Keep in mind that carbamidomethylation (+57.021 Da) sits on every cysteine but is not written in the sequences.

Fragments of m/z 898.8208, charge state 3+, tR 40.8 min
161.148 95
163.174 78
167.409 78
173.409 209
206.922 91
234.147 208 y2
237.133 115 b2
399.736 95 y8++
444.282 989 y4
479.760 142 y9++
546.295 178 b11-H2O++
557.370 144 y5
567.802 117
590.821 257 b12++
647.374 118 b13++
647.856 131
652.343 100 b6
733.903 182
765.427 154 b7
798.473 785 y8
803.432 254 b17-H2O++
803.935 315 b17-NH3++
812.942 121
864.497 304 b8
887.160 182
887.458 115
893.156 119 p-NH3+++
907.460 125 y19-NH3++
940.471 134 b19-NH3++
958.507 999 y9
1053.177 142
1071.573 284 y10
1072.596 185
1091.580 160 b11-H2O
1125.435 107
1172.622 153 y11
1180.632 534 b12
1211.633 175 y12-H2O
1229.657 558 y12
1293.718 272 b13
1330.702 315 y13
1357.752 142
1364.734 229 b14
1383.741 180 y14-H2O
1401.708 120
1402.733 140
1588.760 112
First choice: VHSLSQLVSSAALATGTICPGSIPLSK
Match confidence: 0.99
Competing matches: nothing close
Modified residues: only the fixed ones
Formula: C117H200N32O38S
Calculated monoisotopic mass: 2693.4422 Da
Protein match: Uncharacterized protein (FEAC_25880, A0A0D8FQY1)
Protein's organism: Ferrimicrobium acidiphilum

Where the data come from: The sample was taken from Ferrimicrobium acidiphilum DSM 19497. Recorded for this sample: strain: DSM 19497; material: cells. Proteins were digested with trypsin. Run on Orbitrap Fusion, fragmented with HCD.